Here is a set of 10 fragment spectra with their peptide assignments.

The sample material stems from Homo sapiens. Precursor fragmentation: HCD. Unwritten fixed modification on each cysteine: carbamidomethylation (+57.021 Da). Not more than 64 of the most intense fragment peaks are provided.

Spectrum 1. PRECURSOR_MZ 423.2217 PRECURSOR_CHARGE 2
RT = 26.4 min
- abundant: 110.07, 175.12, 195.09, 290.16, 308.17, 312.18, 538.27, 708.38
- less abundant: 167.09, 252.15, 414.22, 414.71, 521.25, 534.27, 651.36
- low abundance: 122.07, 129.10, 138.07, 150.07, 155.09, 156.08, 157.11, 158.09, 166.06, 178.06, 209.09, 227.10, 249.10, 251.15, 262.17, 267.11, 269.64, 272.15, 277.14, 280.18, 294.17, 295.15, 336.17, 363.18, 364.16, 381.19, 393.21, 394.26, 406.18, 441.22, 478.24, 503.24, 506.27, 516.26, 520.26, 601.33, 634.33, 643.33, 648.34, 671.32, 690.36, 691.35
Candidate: HGLPEHR
Estimated confidence: almost certain, 99%
Molecular formula: C36H56N14O10
Calculated monoisotopic mass: 844.4304 Da
Cleavages seen: 6 of 6
Precursor neutral mass: 844.429 Da
Annotated peaks:
  708.38 y6
  110.07 immonium H
  538.27 y4
  195.09 b2
  312.18 y2
  290.16 b3-18
  308.17 b3
  175.12 y1
  651.36 y5
  534.27 b5
  167.09 a2
  414.22 p-18^2+
  521.25 y4-17
  414.71 p-17^2+
  671.32 b6
  295.15 y2-17
  691.35 y6-17
  294.17 y2-18
  269.64 y4^2+
  643.33 a6
  280.18 a3
  506.27 a5
  336.17 b6^2+
  158.09 y1-17
  441.22 y3
  364.16 internal PEH
  249.10 internal EH-18
  227.10 internal PE
  516.26 b5-18
  634.33 y5-17
  520.26 y4-18
  209.09 internal PE-18
  267.11 internal EH
  690.36 y6-18
  157.11 y1-18

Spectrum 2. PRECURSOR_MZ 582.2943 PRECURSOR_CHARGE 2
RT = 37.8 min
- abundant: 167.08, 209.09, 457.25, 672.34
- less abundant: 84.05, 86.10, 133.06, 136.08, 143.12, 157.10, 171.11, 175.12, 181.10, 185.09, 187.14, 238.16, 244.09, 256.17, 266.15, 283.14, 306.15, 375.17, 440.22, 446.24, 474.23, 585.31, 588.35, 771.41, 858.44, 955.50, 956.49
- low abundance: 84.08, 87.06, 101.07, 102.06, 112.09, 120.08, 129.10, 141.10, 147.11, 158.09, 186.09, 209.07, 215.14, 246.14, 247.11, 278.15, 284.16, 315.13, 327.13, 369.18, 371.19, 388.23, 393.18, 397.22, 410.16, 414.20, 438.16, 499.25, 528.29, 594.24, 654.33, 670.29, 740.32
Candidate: [Gln->pyro-Glu]-QPPSVSGAPGQR
Estimated confidence: almost certain, 99%
Molecular formula: C49H78N16O17
Calculated monoisotopic mass: 1162.5731 Da
Cleavages seen: 8 of 11
Precursor neutral mass: 1162.574 Da
Annotated peaks:
  672.34 y7
  457.25 y4
  167.08 internal PS-18
  209.09 b2
  585.31 y6
  157.10 internal PS-28
  181.10 a2
  185.09 internal PS
  440.22 y4-17
  175.12 y1
  375.17 b4-18
  306.15 b3
  771.41 y8
  266.15 internal PSV-18
  858.44 y9
  955.50 y10
  474.23 b5-18
  283.14 internal PGQ
  84.05 a1
  528.29 y5
  371.19 internal PSVS
  186.09 internal GQ
  499.25 internal PSVSGA
  112.09 immonium R-17
  158.09 y1-17
  284.16 internal PSV
  101.07 immonium Q
  654.33 y7-18
  278.15 a3
  393.18 b4

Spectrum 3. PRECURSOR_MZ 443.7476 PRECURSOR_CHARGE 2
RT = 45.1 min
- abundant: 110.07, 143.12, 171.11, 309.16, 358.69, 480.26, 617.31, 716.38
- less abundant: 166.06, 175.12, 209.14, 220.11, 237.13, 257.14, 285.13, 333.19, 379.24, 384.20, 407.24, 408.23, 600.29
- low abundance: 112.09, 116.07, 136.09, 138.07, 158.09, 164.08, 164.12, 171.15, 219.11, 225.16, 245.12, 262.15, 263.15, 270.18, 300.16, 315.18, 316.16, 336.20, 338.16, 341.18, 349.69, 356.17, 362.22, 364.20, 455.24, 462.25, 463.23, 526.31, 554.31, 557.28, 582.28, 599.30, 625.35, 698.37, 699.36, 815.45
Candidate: AVVHFASR
Estimated confidence: almost certain, 99%
Molecular formula: C40H63N13O10
Calculated monoisotopic mass: 885.4821 Da
Cleavages seen: 7 of 7
Precursor neutral mass: 885.481 Da
Annotated peaks:
  480.26 y4
  309.16 y5^2+
  617.31 y5
  716.38 y6
  143.12 a2
  171.11 b2
  358.69 y6^2+
  110.07 immonium H
  333.19 y3
  237.13 internal VH
  175.12 y1
  285.13 internal HF
  209.14 internal VH-28
  407.24 b4
  408.23 y7^2+
  257.14 internal HF-28
  379.24 a4
  600.29 y5-17
  384.20 internal VHF
  245.12 y2-17
  262.15 y2
  463.23 y4-17
  462.25 y4-18
  158.09 y1-17
  270.18 b3
  699.36 y6-17
  554.31 b5
  526.31 a5
  455.24 internal VHFA
  599.30 y5-18
  815.45 y7
  336.20 internal VVH
  356.17 internal HFA
  698.37 y6-18
  315.18 y3-18
  219.11 internal FA
  316.16 y3-17
  300.16 y5-18^2+
  625.35 b6
  349.69 y6-18^2+
  112.09 immonium R-17

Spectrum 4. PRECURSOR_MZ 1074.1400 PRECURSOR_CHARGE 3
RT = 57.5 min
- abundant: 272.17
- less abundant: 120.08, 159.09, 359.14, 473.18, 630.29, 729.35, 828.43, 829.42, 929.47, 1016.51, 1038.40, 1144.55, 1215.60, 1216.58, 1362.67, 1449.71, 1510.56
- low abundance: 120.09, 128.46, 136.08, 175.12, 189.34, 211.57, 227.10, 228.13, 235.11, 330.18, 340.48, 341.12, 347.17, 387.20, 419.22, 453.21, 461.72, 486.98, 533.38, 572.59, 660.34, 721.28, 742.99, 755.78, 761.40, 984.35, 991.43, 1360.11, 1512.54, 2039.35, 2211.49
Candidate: GWNPSVCM[Oxidation]NFCAAFLSFAQSTVVQDDPR
Estimated confidence: highly likely, 90%
Molecular formula: C140H206N38O44S3
Calculated monoisotopic mass: 3219.4212 Da
Cleavages seen: 12 of 27
Precursor neutral mass: 3219.398 Da
Annotated peaks:
  272.17 y2
  729.35 y6
  1215.60 y11
  120.08 immonium F
  1016.51 y9
  929.47 y8
  630.29 y5
  828.43 y7
  1144.55 y10
  159.09 immonium W
  1362.67 y12
  1449.71 y13
  175.12 y1
  341.12 b3-17
  387.20 y3
  235.11 internal SF
  228.13 internal VQ

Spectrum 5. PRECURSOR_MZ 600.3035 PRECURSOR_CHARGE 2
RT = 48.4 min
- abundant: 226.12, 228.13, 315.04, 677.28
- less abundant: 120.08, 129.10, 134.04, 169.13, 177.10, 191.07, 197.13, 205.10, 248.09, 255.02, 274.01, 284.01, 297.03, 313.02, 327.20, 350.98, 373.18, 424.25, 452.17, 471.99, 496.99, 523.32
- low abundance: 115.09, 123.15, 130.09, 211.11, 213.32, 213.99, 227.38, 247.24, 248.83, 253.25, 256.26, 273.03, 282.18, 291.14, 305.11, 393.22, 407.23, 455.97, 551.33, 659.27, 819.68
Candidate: INVPVPQFGGGD
Estimated confidence: almost certain, 99%
Molecular formula: C54H82N14O17
Calculated monoisotopic mass: 1198.5982 Da
Cleavages seen: 9 of 11
Precursor neutral mass: 1198.592 Da
Annotated peaks:
  228.13 b2
  677.28 y7
  226.12 internal PQ
  327.20 b3
  452.17 y5
  120.08 immonium F
  169.13 internal VP-28
  197.13 internal VP
  134.04 y1
  373.18 internal PQF
  523.32 b5
  424.25 b4
  177.10 internal FG-28
  248.09 y3
  191.07 y2
  205.10 internal FG
  211.11 b2-17
  659.27 y7-18
  305.11 y4
  407.23 b4-17

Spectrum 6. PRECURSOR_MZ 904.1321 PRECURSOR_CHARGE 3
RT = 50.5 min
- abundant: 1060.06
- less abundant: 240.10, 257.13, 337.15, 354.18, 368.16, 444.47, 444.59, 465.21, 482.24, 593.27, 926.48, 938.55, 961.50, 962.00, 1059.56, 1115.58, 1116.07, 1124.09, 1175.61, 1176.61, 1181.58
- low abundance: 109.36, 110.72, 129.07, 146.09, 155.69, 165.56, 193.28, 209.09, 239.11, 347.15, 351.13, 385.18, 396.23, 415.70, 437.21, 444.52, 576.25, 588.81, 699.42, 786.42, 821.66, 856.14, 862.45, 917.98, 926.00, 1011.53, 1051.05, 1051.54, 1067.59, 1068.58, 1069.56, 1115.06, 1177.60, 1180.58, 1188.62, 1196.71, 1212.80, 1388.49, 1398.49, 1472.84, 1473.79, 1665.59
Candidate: [Gln->pyro-Glu]-QPQQQPVAQSYGGYKEPAAPVSIQR
Estimated confidence: highly likely, 90%
Molecular formula: C120H184N34O38
Calculated monoisotopic mass: 2709.3511 Da
Cleavages seen: 8 of 24
Precursor neutral mass: 2709.374 Da
Annotated peaks:
  1059.56 y20^2+
  337.15 b3
  962.00 y18^2+ 13C
  938.55 y9
  593.27 b5
  465.21 b4
  354.18 internal PQQ
  961.50 y18^2+
  482.24 internal PQQQ
  385.18 internal QQQ
  699.42 y6
  576.25 b5-17
  1051.05 y20-17^2+
  396.23 internal QPVA
  1067.59 y10
  209.09 b2
  437.21 a4

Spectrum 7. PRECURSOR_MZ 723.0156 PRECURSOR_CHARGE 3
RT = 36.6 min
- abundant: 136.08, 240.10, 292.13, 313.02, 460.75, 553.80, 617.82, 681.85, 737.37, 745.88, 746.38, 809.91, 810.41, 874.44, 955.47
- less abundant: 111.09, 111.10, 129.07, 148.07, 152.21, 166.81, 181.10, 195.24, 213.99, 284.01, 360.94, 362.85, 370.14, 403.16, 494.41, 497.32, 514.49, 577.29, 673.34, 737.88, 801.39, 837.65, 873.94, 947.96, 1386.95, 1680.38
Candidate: QEYQQKMSRFHQDWQK
Estimated confidence: highly likely, 90%
Molecular formula: C95H139N29O28S
Calculated monoisotopic mass: 2166.0065 Da
Cleavages seen: 4 of 15
Precursor neutral mass: 2166.025 Da
Annotated peaks:
  746.38 y11^2+ 13C
  136.08 immonium Y
  240.10 b2-18
  745.88 y11^2+
  810.41 y12^2+ 13C
  809.91 y12^2+
  737.37 y11-17^2+
  874.44 y13^2+ 13C
  955.47 y14^2+
  403.16 b3-18
  801.39 y12-17^2+
  873.94 y13^2+

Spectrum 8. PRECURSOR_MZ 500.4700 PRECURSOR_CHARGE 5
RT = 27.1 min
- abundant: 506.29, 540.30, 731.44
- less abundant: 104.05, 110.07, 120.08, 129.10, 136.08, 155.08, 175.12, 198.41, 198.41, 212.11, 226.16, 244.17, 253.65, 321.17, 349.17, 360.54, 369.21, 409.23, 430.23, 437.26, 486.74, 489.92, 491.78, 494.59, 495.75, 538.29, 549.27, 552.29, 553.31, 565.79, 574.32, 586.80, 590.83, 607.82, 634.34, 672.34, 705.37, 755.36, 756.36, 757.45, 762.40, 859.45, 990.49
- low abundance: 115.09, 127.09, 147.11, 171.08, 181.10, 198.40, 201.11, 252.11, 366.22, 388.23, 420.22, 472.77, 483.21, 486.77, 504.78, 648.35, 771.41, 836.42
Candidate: KMPGGPKPGGGPGLSTPGGHPKPPHR
Estimated confidence: highly likely, 90%
Molecular formula: C110H176N36O29S
Calculated monoisotopic mass: 2497.3125 Da
Cleavages seen: 8 of 25
Precursor neutral mass: 2497.314 Da
Annotated peaks:
  540.30 y10^2+
  731.44 y6
  506.29 y4
  360.54 y10^3+
  349.17 internal PGGH
  104.05 immonium M
  110.07 immonium H
  175.12 y1
  226.16 internal PK
  491.78 y9^2+
  634.34 y12^2+
  155.08 internal PG
  212.11 internal PGG
  253.65 y4^2+
  590.83 y11^2+
  409.23 y3
  437.26 internal PGGPK
  574.32 internal PGGHPK
  127.09 internal PG-28
  366.22 y6^2+
  252.11 internal GGH

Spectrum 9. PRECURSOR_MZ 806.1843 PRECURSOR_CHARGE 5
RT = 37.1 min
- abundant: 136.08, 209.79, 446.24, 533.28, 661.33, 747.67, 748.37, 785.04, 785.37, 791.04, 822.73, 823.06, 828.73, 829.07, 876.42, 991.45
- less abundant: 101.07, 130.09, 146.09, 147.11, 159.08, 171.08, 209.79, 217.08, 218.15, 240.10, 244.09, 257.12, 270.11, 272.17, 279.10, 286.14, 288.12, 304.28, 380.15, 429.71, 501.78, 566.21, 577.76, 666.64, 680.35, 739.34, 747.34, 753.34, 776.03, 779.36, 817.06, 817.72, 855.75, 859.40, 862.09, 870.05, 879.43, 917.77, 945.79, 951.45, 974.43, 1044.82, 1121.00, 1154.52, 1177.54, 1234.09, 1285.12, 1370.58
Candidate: [Carbamyl]-M[Oxidation]RKVSKSSTHPQHNPNENEILVADTYDQSQSPMAK
Estimated confidence: highly likely, 90%
Molecular formula: C167H268N52O60S2
Calculated monoisotopic mass: 4025.8960 Da
Cleavages seen: 9 of 34
Precursor neutral mass: 4025.885 Da
Annotated peaks:
  136.08 immonium Y
  991.45 y9
  446.24 y4
  748.37 y7
  533.28 y5
  876.42 y8
  147.11 y1
  1154.52 y10
  218.15 y2
  859.40 y8-17
  288.12 internal ADT
  429.71 y8-18^2+
  380.15 internal DTY
  130.09 y1-17
  974.43 y9-17
  270.11 internal ADT-18
  1370.58 y12
  101.07 immonium Q
  577.76 y10^2+
  879.43 b15-17^2+
  286.14 internal VAD

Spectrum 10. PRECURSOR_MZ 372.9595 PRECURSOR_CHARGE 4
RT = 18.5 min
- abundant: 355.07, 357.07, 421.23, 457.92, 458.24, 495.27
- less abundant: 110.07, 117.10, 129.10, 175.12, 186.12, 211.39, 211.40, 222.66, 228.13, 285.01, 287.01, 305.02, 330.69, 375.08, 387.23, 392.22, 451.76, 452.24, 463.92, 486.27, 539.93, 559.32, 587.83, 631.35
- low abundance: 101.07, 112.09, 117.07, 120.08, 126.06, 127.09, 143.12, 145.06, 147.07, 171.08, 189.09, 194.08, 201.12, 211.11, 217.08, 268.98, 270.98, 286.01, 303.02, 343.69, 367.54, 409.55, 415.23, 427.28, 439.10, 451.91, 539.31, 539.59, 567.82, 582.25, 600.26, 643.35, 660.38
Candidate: VQSGKSEISELRR
Estimated confidence: almost certain, 99%
Molecular formula: C61H109N21O22
Calculated monoisotopic mass: 1487.8056 Da
Cleavages seen: 10 of 12
Precursor neutral mass: 1487.809 Da
Annotated peaks:
  421.23 y11^3+
  495.27 y8^2+
  222.66 y3^2+
  587.83 y10^2+
  387.23 y6^2+
  392.22 y10^3+
  228.13 b2
  451.76 y7^2+
  631.35 y11^2+
  559.32 y9^2+
  463.92 y12^3+
  175.12 y1
  330.69 y5^2+
  486.27 y8-18^2+
  211.11 b2-17
  660.38 y5
  101.07 immonium Q
  643.35 y5-17
  112.09 immonium R-17
  427.28 y3-17